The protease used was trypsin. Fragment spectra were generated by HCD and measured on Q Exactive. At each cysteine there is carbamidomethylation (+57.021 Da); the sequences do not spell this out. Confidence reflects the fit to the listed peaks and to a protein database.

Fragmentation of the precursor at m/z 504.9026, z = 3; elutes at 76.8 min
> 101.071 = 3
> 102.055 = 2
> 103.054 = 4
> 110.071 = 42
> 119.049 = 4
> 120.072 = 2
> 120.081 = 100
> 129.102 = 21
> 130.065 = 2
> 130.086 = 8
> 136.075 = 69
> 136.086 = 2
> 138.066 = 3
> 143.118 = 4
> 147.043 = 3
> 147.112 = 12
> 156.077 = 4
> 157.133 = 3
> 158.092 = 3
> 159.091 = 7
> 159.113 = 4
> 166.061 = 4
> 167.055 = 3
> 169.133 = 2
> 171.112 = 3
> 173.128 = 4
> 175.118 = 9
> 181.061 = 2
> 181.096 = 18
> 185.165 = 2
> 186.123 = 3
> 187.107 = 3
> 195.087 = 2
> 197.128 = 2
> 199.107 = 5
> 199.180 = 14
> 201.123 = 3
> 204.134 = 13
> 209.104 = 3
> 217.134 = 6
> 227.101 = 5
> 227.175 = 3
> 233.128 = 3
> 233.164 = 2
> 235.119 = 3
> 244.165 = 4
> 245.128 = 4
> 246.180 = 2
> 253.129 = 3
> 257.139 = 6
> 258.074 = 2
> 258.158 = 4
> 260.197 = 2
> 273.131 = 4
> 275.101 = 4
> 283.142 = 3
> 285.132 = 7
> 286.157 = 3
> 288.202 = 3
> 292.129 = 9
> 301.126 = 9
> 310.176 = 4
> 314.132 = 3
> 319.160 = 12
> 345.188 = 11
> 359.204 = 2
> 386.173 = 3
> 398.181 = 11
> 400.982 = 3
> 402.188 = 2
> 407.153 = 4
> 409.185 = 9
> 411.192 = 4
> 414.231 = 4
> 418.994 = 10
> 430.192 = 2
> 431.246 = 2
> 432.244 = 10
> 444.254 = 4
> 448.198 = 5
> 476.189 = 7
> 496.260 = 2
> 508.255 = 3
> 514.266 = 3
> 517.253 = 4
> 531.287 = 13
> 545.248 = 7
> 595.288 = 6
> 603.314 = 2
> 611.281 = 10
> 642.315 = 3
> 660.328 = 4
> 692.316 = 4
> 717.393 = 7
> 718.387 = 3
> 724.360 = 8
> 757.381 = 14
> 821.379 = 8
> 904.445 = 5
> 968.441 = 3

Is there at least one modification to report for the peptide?
Yes, the peptide is modified: oxidation on M11.

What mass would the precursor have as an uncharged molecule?
1511.686 Da, obtained as 3 × (m/z − 1.00728).

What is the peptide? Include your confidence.
FPYHFPESVSM[+15.9949]R
Match probability: 99%

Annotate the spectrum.
102.055,imm(E)
110.071,imm(H)
120.081,imm(F)
136.075,imm(Y)
158.092,y1-17
175.118,y1
217.134,a2
245.128,b2
273.131,b4^2
314.132,internal PES
345.188,y3-64
398.181,internal PYH
402.188,y7-18^2
409.185,y3
411.192,y7^2
444.254,y4-64
448.198,internal YHF
508.255,y4
517.253,a4
531.287,y5-64
545.248,b4
595.288,y5
660.328,y6-64
692.316,b5
757.381,y7-64
821.379,y7
904.445,y8-64
968.441,y8

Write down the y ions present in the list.
y1, y3, y4, y5, y7 and y8.